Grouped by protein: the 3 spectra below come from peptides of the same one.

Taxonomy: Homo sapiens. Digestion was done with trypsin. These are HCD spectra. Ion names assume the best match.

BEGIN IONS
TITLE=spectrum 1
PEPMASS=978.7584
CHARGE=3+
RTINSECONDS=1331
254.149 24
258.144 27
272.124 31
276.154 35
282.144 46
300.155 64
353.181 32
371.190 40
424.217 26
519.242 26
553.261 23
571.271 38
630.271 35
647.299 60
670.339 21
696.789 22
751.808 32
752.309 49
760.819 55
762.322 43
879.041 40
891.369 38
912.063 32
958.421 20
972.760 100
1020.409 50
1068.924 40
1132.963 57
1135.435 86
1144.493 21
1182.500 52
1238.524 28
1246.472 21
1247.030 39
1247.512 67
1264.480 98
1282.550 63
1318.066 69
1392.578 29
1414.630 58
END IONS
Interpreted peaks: {"972.760": "parent-H2O^3+", "1264.480": "y10", "1135.435": "y9", "1318.066": "y22^2+", "300.155": "b3", "1282.550": "y21^2+", "647.299": "y5", "1414.630": "b13", "1132.963": "y18^2+", "760.819": "y12^2+", "1182.500": "y19^2+", "1020.409": "y8", "752.309": "y12-NH3^2+", "282.144": "b3-H2O", "762.322": "y6", "1068.924": "y17^2+", "371.190": "b4", "879.041": "y22^3+", "1247.030": "y20^2+", "571.271": "b6", "891.369": "y7", "276.154": "y2", "630.271": "y5-NH3", "912.063": "y23^3+", "751.808": "y12-H2O^2+", "353.181": "b4-H2O", "272.124": "internal AAE", "1392.578": "y11", "258.144": "y2-H2O", "519.242": "y4", "424.217": "b5-H2O", "553.261": "b6-H2O", "696.789": "y11^2+", "670.339": "b7", "1144.493": "b20^2+", "1246.472": "y10-H2O"}
Proposed peptide: EAVAAEVKNEEEDQKEDEEDQNEEK, almost certain, 99%

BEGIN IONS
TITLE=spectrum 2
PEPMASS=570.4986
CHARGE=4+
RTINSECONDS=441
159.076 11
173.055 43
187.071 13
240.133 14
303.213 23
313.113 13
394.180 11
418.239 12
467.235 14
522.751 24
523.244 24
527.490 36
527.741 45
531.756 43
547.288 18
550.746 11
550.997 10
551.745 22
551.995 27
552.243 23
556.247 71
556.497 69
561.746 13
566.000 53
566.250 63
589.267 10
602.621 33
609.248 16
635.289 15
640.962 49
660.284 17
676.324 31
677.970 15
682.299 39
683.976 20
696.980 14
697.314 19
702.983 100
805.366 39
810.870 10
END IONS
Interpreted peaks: {"702.983": "y18^3+", "556.247": "y19^4+", "556.497": "y19^4+ isotope", "566.250": "parent-NH3^4+", "566.000": "parent-H2O^4+", "640.962": "y16^3+", "527.741": "y18^4+ isotope", "531.756": "y8^2+", "173.055": "b2", "805.366": "y6", "682.299": "y11^2+", "527.490": "y18^4+", "602.621": "y15^3+", "676.324": "y5", "523.244": "y8-NH3^2+", "522.751": "y8-H2O^2+", "303.213": "y2", "683.976": "y17^3+", "609.248": "b12^2+", "467.235": "y7^2+", "187.071": "internal GE", "418.239": "y3", "394.180": "y6-H2O^2+", "159.076": "internal GE-CO", "589.267": "y9^2+", "810.870": "y13^2+"}
Proposed peptide: GN[Deamidated]GEDGKEKGEDEKEEEDRK, highly likely, 90%

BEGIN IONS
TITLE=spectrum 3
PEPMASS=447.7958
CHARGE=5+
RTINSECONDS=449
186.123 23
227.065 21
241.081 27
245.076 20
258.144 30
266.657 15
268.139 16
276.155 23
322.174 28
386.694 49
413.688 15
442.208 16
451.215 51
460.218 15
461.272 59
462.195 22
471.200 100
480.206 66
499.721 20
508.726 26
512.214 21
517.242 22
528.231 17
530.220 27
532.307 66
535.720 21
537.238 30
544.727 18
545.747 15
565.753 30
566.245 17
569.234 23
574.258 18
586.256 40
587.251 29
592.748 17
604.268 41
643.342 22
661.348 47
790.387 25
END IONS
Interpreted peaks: {"471.200": "b8-H2O^2+", "480.206": "b8^2+", "532.307": "y5", "461.272": "y4", "451.215": "y8-H2O^2+", "386.694": "y7-H2O^2+", "661.348": "y6", "565.753": "y11-NH3^2+", "258.144": "y2-H2O", "537.238": "y10-NH3^2+", "322.174": "y6-H2O^2+", "530.220": "b4", "508.726": "y9-NH3^2+", "790.387": "y7", "186.123": "internal GK", "276.155": "y2", "569.234": "b5-H2O", "517.242": "y9^2+", "643.342": "y6-H2O", "227.065": "internal ED-H2O", "535.720": "b9-H2O^2+", "512.214": "b4-H2O", "245.076": "internal ED", "544.727": "b9^2+", "574.258": "y11^2+", "592.748": "b11-H2O^2+", "268.139": "b2-H2O", "545.747": "y10^2+", "413.688": "b7-H2O^2+", "460.218": "y8^2+", "266.657": "y5^2+"}
Proposed peptide: EREDGKEDEGGNEEEAGKEK, highly likely, 90%

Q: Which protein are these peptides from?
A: High mobility group nucleosome-binding domain-containing protein 5 (HMGN5, P82970).

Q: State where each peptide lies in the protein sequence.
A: EAVAAEVKNEEEDQKEDEEDQNEEK (117-141), GNGEDGKEKGEDEKEEEDRK (184-203), EREDGKEDEGGNEEEAGKEK (234-253).

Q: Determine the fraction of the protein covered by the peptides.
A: Residue count: 65 covered of 282 total (23%).